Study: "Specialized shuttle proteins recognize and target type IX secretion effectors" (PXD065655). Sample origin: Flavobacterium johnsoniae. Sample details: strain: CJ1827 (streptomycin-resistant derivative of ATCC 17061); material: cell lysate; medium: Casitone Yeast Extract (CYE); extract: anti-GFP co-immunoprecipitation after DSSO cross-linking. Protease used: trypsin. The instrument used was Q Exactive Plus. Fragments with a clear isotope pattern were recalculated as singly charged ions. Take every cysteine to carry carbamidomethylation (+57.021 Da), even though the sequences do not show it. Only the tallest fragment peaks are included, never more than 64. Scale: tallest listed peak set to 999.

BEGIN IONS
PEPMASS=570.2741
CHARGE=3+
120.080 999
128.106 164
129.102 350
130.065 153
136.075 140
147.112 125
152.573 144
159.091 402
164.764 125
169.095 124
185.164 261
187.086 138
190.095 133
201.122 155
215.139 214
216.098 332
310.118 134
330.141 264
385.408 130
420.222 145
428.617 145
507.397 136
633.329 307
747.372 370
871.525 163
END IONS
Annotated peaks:
  147.112 y1+ +K
  420.222 y3+ +WS
  633.329 y5+ +VN
  747.372 y6+ +N
  216.098 b2+ +TN
  330.141 b3+ +N
  129.102 y1-H2O+
  120.080 imm. F
  159.091 imm. W
First choice: TNNFAWDINVNWSK (90%)
Mods: none
Formula: C78H109N21O23
Mass error: -0.0 ppm
Bonds covered: 6 of 13
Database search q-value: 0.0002
Taxon: Flavobacterium johnsoniae